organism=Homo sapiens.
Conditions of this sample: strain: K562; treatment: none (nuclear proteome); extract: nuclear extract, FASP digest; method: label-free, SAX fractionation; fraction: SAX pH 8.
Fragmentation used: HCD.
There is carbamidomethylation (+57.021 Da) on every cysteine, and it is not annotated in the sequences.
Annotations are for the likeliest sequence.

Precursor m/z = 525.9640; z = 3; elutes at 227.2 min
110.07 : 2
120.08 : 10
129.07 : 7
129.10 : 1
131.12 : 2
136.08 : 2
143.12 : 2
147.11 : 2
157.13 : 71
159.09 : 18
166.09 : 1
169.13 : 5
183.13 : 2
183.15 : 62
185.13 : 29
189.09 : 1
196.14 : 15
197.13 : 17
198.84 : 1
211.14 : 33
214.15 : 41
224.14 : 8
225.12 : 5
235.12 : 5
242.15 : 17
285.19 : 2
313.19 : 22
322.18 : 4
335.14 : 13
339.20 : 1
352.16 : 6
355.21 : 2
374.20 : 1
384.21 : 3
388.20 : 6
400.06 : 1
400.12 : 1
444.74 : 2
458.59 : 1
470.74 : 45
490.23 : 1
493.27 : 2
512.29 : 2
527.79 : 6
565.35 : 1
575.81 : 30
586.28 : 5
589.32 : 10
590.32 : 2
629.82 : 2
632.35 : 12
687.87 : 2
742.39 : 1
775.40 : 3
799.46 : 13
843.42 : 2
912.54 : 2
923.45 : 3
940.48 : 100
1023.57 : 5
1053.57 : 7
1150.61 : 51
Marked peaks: Imm-H (110.07); Imm-F (120.08); a_2 (157.13); Imm-W (159.09); y_1 (166.09); internal-IP-CO (183.15); b_2 (185.13); internal-IP (211.14); internal-LQ-CO (214.15); internal-PH (235.12); internal-LQ (242.15); a_3 (285.19); b_3 (313.19); internal-QIP (339.20); y_2 (352.16); internal-PTR (355.21); y_7++ (470.74); y_9++ (575.81); y_4 (586.28); internal-PTRPH (589.32); y_10++ (632.35); y_11-NH3++ (687.87); internal-PTRPHW (775.40); y_6 (843.42); y_7-NH3 (923.45); y_7 (940.48); y_8 (1053.57); y_9 (1150.61)
Sequences that fit:
#1 ALQIPLPTRPHWF (confident, 99%)
PTMs: none
Monoisotopic mass: 1574.8722 Da
Matched intensity: 81%
Protein: Cyclin-L1 (CCNL1, Q9UK58)
Neutral mass: 1574.870 Da